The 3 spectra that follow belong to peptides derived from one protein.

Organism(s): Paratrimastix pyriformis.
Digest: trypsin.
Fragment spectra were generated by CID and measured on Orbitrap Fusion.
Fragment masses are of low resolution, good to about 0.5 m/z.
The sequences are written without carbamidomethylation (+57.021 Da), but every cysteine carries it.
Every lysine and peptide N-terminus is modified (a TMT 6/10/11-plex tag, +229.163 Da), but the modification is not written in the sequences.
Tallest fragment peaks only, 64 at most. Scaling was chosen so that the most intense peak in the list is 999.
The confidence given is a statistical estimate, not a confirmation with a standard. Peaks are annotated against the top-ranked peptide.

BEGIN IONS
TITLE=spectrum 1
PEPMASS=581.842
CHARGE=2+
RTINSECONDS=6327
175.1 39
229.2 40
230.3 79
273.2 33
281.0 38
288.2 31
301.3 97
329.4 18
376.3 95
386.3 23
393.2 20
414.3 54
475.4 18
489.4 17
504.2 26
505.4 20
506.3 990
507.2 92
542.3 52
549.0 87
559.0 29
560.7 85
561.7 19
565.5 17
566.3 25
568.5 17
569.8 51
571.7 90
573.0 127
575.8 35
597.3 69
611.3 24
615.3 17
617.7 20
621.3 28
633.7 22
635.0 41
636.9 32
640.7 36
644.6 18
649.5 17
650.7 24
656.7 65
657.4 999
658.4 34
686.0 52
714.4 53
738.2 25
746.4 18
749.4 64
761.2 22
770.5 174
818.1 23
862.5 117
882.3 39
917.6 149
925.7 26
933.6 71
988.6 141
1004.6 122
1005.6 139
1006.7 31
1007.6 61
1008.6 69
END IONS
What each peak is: y1 at 175.1, y3 at 393.2, y4 at 506.3, y5 at 621.3, y6 at 749.4, y7 at 862.5, b1 at 301.3, b2 at 414.3, b3 at 542.3, b4 at 657.4, b5 at 770.5, b6 at 917.6, b7 at 988.6, y2-NH3 at 229.2, a1 at 273.2, a2 at 386.3, precursor-H2O²⁺ at 573.0, y4 M+1 at 507.2, b4 M+1 at 658.4
Sequences that fit:
* AIQDLFAR - 0.99

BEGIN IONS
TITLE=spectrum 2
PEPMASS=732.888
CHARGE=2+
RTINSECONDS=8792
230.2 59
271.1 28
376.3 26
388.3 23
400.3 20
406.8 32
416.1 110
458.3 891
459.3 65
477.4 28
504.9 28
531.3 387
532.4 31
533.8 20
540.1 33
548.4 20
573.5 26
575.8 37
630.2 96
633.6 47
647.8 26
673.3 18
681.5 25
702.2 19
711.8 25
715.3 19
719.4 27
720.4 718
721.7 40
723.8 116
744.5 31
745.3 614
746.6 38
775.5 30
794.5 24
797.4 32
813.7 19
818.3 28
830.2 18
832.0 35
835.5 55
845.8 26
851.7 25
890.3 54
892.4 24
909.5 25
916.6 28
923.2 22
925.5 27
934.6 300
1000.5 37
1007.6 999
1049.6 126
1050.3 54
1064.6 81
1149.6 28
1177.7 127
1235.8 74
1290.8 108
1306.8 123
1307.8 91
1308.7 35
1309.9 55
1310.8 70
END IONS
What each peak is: y4 at 458.3, y5 at 573.5, y6 at 720.4, y7 at 835.5, y8 at 934.6, y9 at 1049.6, b1 at 416.1, b2 at 531.3, b3 at 630.2, b4 at 745.3, b5 at 892.4, b6 at 1007.6, b7 at 1064.6, b8 at 1177.7, b9 at 1290.8, y8-H2O at 916.6, a1 at 388.3, a8 at 1149.6, precursor-H2O²⁺ at 723.8, y4 M+1 at 459.3, b2 M+1 at 532.4
Sequences that fit:
* WDVDFDGLLR - 0.99

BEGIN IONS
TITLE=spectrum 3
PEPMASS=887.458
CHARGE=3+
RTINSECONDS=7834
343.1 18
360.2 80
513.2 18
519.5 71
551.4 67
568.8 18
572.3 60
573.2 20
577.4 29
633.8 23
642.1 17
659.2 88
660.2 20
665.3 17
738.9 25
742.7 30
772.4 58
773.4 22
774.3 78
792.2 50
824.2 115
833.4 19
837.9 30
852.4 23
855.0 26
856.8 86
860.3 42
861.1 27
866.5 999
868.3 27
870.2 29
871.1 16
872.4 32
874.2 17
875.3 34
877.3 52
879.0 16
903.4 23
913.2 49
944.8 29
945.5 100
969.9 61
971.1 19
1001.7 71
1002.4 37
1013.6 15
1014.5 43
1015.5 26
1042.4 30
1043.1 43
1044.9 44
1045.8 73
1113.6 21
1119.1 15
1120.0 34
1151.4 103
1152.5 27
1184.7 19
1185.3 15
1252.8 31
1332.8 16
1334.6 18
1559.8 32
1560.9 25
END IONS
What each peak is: y3 at 360.2, y5 at 572.3, y6 at 659.2, y9 at 1014.5, y10 at 1113.6, y14 at 1559.8, y15²⁺ at 837.9, y19²⁺ at 1042.4, b3 at 577.4, b8²⁺ at 551.4, b11²⁺ at 738.9, b12²⁺ at 774.3, b13²⁺ at 824.2, b16²⁺ at 1001.7, b17²⁺ at 1044.9, b19²⁺ at 1151.4, y5 M+1 at 573.2, y6 M+1 at 660.2, y9 M+1 at 1015.5, y14 M+1 at 1560.9
Sequences that fit:
* AM[+15.9949]EGRPVDVEFAVELLSPDQGR - 0.99

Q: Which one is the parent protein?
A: Phosphoenolpyruvate synthase (PAPYR_4885, A0ABQ8UKY7).